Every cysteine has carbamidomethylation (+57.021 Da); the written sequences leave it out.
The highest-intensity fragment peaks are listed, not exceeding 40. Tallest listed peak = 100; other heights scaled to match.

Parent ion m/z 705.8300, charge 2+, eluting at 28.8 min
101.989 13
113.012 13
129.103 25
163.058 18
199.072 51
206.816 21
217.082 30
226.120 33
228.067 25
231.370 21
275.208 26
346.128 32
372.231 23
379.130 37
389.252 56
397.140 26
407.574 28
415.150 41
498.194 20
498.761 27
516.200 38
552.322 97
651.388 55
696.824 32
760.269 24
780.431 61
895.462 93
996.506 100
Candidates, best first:
1) [Gln->pyro-Glu]-QSSETDEVYNKK | very strong
Mods: cyclisation to pyroglutamate on the N-terminus | Formula: C59H91N15O25 | Mass error: +10.2 ppm | Order not fixed by the main ion series: Q1-S2, S3-E4
Fragment ions: y8 = 996.506 | y4 = 552.322 | y7 = 895.462 | y6 = 780.431 | y3 = 389.252 | y5 = 651.388 | b2 = 199.072 | b4 = 415.150 | b5 = 516.200 | internal ETD = 346.128 | precursor-H2O 2+ = 696.824 | internal SE = 217.082 | y8 2+ = 498.761 | y2 = 275.208 | b4-H2O = 397.140 | y1-H2O = 129.103 | b7 = 760.269 | y3-NH3 = 372.231 | b5-H2O = 498.194

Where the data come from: Proteins were digested with trypsin. Run on Orbitrap Fusion Lumos, fragmented with HCD.